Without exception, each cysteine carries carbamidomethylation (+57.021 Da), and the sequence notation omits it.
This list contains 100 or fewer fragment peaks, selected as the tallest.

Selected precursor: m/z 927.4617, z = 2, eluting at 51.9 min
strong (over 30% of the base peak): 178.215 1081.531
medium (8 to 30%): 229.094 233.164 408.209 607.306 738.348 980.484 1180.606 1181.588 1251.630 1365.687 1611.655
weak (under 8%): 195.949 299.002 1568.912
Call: FINNNAVTK(+114.04)MAQSSSK, probability 99%
Modified residues: a diglycine remnant of ubiquitin on K9 | Elemental formula: C77H128N24O27S | Precursor mass error: -0.7 ppm | Matched intensity: 54% | Backbone bonds with an ion: 8 of 15 | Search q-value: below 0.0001 | Neutral mass: 1852.909 Da | Residues the ladder does not order: F1-N4, A11-Q12, S13-K16
Fragment ions: y9 (1081.531) | y7 (738.348) | y6 (607.306) | y11 (1251.630) | y10 (1180.606) | y4 (408.209) | a2 (233.164) | y8 (980.484) | y12 (1365.687) | int NN (229.094)

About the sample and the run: Material from Homo sapiens was analysed. Recorded for this sample: strain: HEK293T; material: cells; genotype: mysterin RING finger and ATPase mutant (H4014N/K2426A/K2775A) overexpression; extract: K-ε-GG ubiquitin remnant peptide enrichment. Enzymatic digestion was performed using trypsin. The peptide ions were fragmented by HCD; the mass spectrometer was Orbitrap Fusion Lumos.